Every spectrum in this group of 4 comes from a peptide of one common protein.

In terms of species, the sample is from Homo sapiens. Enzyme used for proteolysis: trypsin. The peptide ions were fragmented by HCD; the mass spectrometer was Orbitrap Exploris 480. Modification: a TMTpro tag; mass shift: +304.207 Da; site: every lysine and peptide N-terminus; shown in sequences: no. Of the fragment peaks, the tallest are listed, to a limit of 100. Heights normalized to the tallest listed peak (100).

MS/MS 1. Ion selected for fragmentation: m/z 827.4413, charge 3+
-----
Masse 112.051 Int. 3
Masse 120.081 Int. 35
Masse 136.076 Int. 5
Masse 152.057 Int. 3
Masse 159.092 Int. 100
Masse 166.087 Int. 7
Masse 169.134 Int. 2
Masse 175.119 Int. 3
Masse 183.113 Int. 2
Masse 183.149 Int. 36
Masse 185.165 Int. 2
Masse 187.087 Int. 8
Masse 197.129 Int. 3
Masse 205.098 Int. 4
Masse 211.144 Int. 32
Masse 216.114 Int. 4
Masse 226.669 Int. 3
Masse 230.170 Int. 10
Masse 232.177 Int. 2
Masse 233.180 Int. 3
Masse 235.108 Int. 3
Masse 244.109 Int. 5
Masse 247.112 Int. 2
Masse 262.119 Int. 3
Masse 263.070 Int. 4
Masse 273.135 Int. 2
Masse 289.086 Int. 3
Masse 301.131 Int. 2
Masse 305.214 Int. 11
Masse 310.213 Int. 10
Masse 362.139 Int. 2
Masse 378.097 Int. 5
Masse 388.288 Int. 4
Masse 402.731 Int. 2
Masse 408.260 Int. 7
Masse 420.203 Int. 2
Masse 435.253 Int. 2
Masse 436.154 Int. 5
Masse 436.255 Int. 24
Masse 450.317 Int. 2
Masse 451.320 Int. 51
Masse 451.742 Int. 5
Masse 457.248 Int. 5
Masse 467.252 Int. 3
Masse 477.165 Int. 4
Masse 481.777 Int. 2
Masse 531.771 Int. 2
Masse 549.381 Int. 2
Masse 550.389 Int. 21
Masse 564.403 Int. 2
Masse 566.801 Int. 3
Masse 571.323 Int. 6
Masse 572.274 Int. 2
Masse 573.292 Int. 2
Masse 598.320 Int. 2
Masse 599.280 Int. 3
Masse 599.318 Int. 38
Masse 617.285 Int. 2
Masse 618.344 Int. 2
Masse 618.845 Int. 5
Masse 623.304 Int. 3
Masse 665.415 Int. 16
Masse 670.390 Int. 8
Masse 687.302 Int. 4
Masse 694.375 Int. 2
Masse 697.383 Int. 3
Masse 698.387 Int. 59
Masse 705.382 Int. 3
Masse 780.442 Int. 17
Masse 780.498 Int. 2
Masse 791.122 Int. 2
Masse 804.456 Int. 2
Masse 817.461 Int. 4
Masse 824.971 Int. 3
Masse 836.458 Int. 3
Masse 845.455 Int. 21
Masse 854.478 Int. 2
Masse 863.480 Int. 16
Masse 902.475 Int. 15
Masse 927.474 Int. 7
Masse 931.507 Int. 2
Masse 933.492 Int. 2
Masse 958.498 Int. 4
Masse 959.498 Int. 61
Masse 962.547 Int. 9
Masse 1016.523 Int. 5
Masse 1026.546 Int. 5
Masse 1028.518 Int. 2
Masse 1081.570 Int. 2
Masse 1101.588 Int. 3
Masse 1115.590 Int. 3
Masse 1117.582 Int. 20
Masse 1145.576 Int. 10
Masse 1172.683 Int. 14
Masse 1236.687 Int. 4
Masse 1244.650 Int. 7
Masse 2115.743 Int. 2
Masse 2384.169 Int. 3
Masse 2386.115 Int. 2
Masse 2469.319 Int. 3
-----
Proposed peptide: MYVFGGWVPLVM(+15.99)DDVK, very strong
Fragment assignments: immonium W at 159.092, b6 at 959.498, b3 at 698.387, y1 at 451.320, b2 at 599.318, internal PL-CO at 183.149, immonium F at 120.081, internal PL at 211.144, b1 at 436.255, y2 at 550.389, b4 at 845.455, a7 at 1117.582, y4 at 780.442, y5-CH4SO at 863.480, y3 at 665.415, b5 at 902.475, y8-CH4SO at 1172.683, intact tag at 305.214, b7 at 1145.576, internal VPL at 310.213, y6-CH4SO at 962.547, a3 at 670.390, y5 at 927.474, a1 at 408.260, b8 at 1244.650, a2 at 571.323, internal PLVM(+15.99) at 457.248, immonium Y at 136.076, internal M(+15.99)DD at 378.097, internal GW at 244.109, y8 2+ at 618.845, y6 at 1026.546, internal FG at 205.098, internal VM(+15.99)DD at 477.165, internal PLVM(+15.99)DD at 687.302, a4 at 817.461, internal GW-CO at 216.114, y8 at 1236.687, internal M(+15.99)D at 263.070, internal VP at 197.129, internal FGG at 262.119, internal VM(+15.99) at 247.112, internal GGW at 301.131, internal VM(+15.99)D at 362.139, internal PLVM(+15.99)D at 572.274, internal VP-CO at 169.134, a6 at 931.507

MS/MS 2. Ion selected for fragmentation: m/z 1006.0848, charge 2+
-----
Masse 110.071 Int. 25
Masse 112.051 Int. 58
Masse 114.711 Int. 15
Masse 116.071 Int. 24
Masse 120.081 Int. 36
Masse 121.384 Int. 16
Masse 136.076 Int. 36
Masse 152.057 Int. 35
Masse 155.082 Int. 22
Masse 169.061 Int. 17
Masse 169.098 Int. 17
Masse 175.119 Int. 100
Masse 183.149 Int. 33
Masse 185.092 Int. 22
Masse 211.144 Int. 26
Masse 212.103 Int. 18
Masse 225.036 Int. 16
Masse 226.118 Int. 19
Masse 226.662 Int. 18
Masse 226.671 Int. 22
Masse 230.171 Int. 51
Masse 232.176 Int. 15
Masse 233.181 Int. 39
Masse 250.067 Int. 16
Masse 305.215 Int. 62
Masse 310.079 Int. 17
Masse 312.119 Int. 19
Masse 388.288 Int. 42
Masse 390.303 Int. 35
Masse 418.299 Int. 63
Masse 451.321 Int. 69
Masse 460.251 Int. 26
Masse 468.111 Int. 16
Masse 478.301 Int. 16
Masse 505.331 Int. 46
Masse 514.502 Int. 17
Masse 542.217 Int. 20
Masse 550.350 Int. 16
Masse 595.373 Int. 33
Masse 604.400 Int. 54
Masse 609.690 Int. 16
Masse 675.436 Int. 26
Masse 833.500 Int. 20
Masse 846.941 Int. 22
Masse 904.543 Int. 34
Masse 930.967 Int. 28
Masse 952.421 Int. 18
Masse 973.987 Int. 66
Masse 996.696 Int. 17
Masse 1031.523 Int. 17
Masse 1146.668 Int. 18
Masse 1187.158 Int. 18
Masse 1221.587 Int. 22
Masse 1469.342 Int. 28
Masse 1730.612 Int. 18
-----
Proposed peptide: ISVATGALEAAQGSK, very strong
Fragment assignments: y1 at 451.321, b1 at 418.299, intact tag at 305.215, b3 at 604.400, b2 at 505.331, a1 at 390.303, b7 at 904.543, y3 at 595.373, b4 at 675.436, b6 at 833.500, b9 at 1146.668

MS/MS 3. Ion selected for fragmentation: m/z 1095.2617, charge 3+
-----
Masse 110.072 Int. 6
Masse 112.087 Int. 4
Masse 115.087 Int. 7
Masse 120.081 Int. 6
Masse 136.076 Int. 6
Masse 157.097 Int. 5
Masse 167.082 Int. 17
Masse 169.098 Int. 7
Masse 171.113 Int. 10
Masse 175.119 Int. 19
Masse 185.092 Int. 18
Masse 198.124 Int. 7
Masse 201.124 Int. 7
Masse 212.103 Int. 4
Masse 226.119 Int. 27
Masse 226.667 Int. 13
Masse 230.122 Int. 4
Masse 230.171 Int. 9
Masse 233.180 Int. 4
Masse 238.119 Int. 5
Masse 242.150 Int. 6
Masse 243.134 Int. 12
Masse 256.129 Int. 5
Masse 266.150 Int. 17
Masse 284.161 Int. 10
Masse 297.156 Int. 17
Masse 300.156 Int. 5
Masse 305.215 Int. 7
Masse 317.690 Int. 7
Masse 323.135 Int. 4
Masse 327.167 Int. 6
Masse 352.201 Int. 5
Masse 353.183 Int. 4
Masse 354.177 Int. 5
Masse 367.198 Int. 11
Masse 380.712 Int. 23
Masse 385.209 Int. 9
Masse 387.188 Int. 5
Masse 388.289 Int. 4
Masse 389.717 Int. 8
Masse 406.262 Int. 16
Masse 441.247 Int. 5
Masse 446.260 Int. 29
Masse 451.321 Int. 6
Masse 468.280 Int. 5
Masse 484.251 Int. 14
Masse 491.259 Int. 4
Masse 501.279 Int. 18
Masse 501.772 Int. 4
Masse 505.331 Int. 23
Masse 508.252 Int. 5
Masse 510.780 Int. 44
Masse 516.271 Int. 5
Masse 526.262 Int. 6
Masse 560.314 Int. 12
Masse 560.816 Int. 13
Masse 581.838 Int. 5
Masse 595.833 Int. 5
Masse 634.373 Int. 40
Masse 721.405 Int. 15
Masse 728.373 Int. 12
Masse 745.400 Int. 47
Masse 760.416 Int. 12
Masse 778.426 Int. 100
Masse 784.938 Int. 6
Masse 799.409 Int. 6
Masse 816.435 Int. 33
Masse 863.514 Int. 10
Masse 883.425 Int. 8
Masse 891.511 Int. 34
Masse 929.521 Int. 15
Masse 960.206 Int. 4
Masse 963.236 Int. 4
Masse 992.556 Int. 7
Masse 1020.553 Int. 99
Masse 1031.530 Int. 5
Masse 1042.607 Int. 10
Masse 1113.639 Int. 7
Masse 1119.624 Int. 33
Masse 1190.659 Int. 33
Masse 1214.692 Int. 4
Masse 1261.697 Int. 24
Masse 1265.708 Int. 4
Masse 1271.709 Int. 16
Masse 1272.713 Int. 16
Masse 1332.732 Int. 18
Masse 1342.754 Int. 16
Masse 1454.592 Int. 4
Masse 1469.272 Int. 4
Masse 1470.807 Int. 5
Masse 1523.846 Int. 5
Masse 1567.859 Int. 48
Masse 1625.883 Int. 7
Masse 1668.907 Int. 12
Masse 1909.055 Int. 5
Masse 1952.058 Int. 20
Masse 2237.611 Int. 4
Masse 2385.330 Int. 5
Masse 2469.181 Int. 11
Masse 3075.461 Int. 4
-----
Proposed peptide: TVESGLEVAAAPSVTPQAGTALLAPFPTQR, very strong
Fragment assignments: b5 at 778.426, b7 at 1020.553, y15 at 1567.859, y6 at 745.400, b3 at 634.373, b6 at 891.511, b9 at 1190.659, b8 at 1119.624, y7 at 816.435, internal PQ at 226.119, b10 at 1261.697, b2 at 505.331, y19 at 1952.058, y1 at 175.119, y4 at 501.279, b11 at 1332.732, internal PS at 185.092, internal PQA at 297.156, internal PS-H2O at 167.082, internal PSV-H2O at 266.150, y13 at 1342.754, b1 at 406.262, y12 isotope at 1272.713, y12 at 1271.709, y8 at 929.521, b4 at 721.405, y4-NH3 at 484.251, b5-H2O at 760.416, internal LE at 243.134, y6-NH3 at 728.373, y16 at 1668.907, y9 at 1042.607, internal PSV at 284.161, internal GL at 171.113, a6 at 863.514, internal PSVT at 385.209, a7 at 992.556, y10 at 1113.639, internal VT at 201.124, internal AP at 169.098, internal PQ-CO at 198.124, intact tag at 305.215, immonium F at 120.081, internal TPQ at 327.167, internal PQAGTA at 526.262, y7-NH3 at 799.409, internal VAA at 242.150, internal GLE at 300.156, internal ESGL at 387.188, y14 at 1470.807, internal PS-CO at 157.097, internal APS at 256.129, internal PQAG at 354.177, internal APS-H2O at 238.119, immonium R-NH3 at 112.087, y11 at 1214.692

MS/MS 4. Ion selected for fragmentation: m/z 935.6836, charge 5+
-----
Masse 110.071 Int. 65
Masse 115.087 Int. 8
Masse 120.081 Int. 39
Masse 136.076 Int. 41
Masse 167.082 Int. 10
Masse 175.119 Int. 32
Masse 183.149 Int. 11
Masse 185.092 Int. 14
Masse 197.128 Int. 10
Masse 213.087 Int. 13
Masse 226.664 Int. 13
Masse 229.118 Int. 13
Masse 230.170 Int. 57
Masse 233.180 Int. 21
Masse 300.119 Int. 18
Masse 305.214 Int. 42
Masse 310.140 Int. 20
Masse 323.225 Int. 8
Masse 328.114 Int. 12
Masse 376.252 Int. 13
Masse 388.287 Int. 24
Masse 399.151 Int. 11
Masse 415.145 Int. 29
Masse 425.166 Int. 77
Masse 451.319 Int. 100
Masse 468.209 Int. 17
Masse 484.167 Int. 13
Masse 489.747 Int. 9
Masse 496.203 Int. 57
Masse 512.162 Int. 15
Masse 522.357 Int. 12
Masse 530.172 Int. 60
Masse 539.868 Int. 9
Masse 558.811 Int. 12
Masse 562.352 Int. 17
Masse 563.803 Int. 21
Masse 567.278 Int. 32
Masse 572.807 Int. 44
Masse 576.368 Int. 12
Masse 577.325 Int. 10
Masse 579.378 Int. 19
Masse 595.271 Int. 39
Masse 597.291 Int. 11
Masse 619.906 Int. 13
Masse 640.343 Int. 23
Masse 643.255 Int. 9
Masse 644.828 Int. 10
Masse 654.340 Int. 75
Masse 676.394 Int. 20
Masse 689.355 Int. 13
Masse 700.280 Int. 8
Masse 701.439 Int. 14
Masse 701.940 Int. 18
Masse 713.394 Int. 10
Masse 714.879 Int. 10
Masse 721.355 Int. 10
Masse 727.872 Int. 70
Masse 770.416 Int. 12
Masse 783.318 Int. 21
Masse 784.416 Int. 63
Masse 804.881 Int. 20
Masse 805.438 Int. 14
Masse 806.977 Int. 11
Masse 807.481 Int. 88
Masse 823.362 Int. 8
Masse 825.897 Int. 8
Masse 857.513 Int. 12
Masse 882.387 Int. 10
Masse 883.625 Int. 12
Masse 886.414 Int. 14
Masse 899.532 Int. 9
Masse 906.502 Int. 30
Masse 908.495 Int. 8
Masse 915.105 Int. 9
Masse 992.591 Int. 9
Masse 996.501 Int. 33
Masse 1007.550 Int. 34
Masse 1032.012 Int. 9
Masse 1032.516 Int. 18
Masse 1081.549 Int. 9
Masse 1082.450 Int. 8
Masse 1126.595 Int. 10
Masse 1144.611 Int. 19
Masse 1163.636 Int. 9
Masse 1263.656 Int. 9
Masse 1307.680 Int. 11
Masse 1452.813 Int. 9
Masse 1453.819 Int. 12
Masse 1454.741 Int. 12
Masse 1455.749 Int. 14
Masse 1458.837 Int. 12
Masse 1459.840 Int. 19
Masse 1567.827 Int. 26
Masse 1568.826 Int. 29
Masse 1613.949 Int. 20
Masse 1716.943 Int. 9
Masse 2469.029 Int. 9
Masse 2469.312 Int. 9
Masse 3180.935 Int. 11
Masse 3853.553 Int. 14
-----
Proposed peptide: GTNVMVTHYFLPPDDAVPSDDDLGTVPDYNQLKK, very strong
Fragment assignments: y1 at 451.319, y8 2+ at 807.481, internal PPDD at 425.166, b9 2+ at 654.340, b10 2+ at 727.872, immonium H at 110.071, b11 2+ at 784.416, internal PSDDD at 530.172, internal PPDDA at 496.203, b8 2+ at 572.807, intact tag at 305.214, immonium Y at 136.076, immonium F at 120.081, internal PPDDAV at 595.271, b7 at 1007.550, b15 2+ at 996.501, b6 at 906.502, b11 isotope at 1568.826, internal PSDD at 415.145, b11 at 1567.827, b8-H2O 2+ at 563.803, internal PPD at 310.140, y8 at 1613.949, b4 at 676.394, b8 at 1144.611, y6 2+ isotope at 701.940, b16 2+ isotope at 1032.516, internal PSD at 300.119, b10 isotope at 1455.749, internal PS at 185.092, y6 2+ at 701.439, y5 2+ at 619.906, internal PD at 213.087, internal DL at 229.118, y2 at 883.625, b10 at 1454.741, internal PDD at 328.114, b9 at 1307.680, internal PDDA at 399.151, internal VP at 197.128, b8-H2O at 1126.595, b3 at 577.325, internal PS-H2O at 167.082, y12 2+ at 992.591, b17 2+ at 1081.549, b16 2+ at 1032.012, internal PSDDDL at 643.255

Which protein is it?
Host cell factor 1 (HCFC1, P51610).